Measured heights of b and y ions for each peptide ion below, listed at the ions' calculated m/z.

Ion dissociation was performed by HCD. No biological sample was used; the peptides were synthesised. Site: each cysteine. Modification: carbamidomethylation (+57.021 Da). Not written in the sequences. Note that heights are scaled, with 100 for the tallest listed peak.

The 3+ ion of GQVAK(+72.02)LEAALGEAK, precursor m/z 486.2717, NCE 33
147.113,52 <y1>
186.087,85 <b2>
218.150,57 <y2>
259.153,7 <y5^2+>
278.658,5 <b5^2+>
285.156,20 <b3>
347.193,7 <y3>
356.193,24 <b4>
404.214,100 <y4>
517.298,78 <y5>
556.309,29 <b5>
588.335,80 <y6>
659.372,84 <y7>
669.393,17 <b6>
788.415,35 <y8>
798.436,9 <b7>
901.499,26 <y9>
1101.615,6 <y10>

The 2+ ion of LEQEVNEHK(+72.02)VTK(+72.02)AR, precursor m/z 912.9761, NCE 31
175.119,73 <y1>
243.134,31 <b2>
246.156,29 <y2>
371.193,17 <b3>
446.272,16 <y3>
490.228,40 <b8^2+>
492.285,11 <y7^2+>
500.235,48 <b4>
547.320,50 <y4>
599.304,15 <b5>
613.828,17 <y9^2+>
646.388,47 <y5>
663.362,27 <y10^2+>
713.346,14 <b6>
727.884,26 <y11^2+>
791.913,41 <y12^2+>
842.389,2 <b7>
846.504,57 <y6>
856.434,9 <y13^2+>
979.448,13 <b8>
983.563,100 <y7>
1112.606,48 <y8>
1179.564,21 <b9>
1226.649,45 <y9>
1278.632,27 <b10>
1325.717,27 <y10>
1454.760,13 <y11>
1582.818,3 <y12>

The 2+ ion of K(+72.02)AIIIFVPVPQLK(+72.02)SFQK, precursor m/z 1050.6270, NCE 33
147.113,3 <y1>
272.160,36 <b2>
385.245,87 <b3>
422.240,5 <y3>
498.329,29 <b4>
509.272,14 <y4>
611.413,7 <b5>
709.388,14 <y5>
758.481,6 <b6>
822.472,14 <y6>
1047.583,74 <y8>
1146.652,5 <y9>
1243.704,100 <y10>
1342.773,14 <y11>
1489.841,19 <y12>
1602.925,6 <y13>